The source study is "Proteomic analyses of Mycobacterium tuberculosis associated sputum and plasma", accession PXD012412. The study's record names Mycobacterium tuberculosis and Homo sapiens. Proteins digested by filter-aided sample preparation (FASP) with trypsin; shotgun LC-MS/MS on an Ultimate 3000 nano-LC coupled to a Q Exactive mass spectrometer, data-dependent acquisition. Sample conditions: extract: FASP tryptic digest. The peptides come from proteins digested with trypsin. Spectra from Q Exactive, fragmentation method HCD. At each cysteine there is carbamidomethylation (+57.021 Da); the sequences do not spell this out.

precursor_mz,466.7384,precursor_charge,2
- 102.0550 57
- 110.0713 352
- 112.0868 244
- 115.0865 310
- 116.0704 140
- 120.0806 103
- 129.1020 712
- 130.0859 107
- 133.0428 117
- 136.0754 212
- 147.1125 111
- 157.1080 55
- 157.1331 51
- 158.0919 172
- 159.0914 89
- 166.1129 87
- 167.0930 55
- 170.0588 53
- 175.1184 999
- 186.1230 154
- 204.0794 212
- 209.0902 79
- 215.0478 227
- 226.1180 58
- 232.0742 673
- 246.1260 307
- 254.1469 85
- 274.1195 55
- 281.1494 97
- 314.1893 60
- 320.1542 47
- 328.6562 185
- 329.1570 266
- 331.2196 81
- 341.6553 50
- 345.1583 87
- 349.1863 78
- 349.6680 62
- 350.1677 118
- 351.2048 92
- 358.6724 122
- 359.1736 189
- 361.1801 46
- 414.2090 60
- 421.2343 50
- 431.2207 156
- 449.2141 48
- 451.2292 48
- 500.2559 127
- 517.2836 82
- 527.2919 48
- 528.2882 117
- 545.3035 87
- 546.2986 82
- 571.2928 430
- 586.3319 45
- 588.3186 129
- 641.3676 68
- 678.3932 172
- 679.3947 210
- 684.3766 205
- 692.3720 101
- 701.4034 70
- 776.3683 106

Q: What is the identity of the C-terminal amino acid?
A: Arginine, i.e. R.

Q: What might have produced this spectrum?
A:
* ACIAGERR - 99%

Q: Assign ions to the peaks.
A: 175.12 = y1, 331.22 = y2, 517.28 = y4, 588.32 = y5, 701.40 = y6, 351.20 = y6 2+, 431.22 = y7 2+, 232.07 = b2, 345.16 = b3, 157.11 = y1-H2O, 158.09 = y1-NH3, 314.19 = y2-NH3, 500.26 = y4-NH3, 571.29 = y5-NH3, 684.38 = y6-NH3, 204.08 = a2, 414.21 = internal AGER, 102.06 = imm(E), 112.09 = imm(R-NH3), 133.04 = imm(C(cam))

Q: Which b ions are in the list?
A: b2 and b3.

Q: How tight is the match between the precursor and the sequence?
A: The theoretical value, m/z 466.7402, yields a relative error of -3.8 ppm.

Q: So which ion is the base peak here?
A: Identity of m/z 175.1184: y1 - the last residue (R), charge 1+.